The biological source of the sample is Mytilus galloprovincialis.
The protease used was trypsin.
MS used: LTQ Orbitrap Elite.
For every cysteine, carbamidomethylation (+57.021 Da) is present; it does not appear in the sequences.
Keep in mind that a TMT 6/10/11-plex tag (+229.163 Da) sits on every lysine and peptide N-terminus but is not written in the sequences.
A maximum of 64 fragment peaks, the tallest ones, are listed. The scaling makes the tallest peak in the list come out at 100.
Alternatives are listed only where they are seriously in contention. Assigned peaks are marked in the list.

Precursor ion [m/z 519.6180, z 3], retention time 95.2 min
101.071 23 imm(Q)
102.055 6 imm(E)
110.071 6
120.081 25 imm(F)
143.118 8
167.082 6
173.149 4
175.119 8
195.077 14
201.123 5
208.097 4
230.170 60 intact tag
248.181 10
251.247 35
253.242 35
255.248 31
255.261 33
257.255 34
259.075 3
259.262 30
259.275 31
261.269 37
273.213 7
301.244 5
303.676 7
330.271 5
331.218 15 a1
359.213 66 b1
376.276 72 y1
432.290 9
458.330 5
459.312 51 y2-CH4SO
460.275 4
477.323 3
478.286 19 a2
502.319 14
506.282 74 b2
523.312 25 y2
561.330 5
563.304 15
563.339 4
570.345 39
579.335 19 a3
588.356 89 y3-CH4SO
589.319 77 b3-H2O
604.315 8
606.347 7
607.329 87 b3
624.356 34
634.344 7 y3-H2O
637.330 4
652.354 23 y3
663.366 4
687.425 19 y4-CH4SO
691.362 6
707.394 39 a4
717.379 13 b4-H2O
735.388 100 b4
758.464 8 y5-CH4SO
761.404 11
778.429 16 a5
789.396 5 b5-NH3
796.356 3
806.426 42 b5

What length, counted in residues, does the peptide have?
Its length is 9 residues.

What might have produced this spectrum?
EFTQAVEM[+15.9949]K
ID confidence: high

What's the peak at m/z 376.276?
mz=376.276; ion=y1; description=the last residue (K), charge 1+

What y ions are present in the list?
y1, y2 and y3.

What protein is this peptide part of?
Prohibitin (MGAL_10B041228, A0A8B6G5S6), residues 176 to 184.